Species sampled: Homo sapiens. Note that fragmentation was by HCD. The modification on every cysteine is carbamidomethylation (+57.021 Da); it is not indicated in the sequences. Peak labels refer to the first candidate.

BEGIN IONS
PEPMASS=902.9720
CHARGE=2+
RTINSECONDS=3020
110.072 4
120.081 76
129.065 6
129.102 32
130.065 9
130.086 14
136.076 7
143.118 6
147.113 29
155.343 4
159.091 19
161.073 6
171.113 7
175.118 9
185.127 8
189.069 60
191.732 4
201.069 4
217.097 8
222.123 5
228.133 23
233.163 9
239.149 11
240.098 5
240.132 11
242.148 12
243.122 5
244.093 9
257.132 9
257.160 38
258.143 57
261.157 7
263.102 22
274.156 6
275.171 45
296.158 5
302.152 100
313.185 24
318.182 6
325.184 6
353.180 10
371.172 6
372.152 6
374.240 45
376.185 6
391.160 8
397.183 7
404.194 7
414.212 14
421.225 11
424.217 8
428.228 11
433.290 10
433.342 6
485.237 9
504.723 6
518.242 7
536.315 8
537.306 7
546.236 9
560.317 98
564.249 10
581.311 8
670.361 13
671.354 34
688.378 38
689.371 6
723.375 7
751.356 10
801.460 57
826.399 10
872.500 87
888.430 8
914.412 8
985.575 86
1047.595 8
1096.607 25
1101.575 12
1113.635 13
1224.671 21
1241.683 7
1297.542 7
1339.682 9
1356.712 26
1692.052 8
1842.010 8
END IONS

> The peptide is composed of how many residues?
Residue count: 15.

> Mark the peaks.
y1 +K = 147.113; y2 +Q = 275.171; y3 +V = 374.240; y4 +W = 560.317; y5 +Q = 688.378; y6 +L = 801.460; y7 +A = 872.500; y8 +L = 985.575; y9 +Q = 1113.635; y10 +Q = 1241.683; y11 +D = 1356.712; b2 +MG = 189.069; b3 +L = 302.152; b5 +FD = 564.249; y1-H2O = 129.102; y1-NH3 = 130.086; y2-H2O = 257.160; y2-NH3 = 258.143; y5-NH3 = 671.354; y9-NH3 = 1096.607; y10-NH3 = 1224.671; y11-NH3 = 1339.682; y11-NH3²⁺ = 670.361; b5-H2O = 546.236; a2 = 161.073; a3 = 274.156; int GL-CO = 143.118; int GL = 171.113; int LA = 185.127; int VQ = 228.133; int LF-CO = 233.163; int QL = 242.148; int DQ = 244.093; int LF = 261.157; int FD = 263.102; int QLA = 313.185; int GLF = 318.182; int DQQ = 372.152; int LFD = 376.185; int FDQ = 391.160; int QWV = 414.212; int LQW = 428.228; int DQQL = 485.237; F immonium = 120.081; W immonium = 159.091

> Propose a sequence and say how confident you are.
MGLFDQQLALQWVQK (confidence 99%)

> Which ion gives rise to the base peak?
The signal at m/z 302.152 is annotated b3: the first 3 residues (MGL), charge 1+.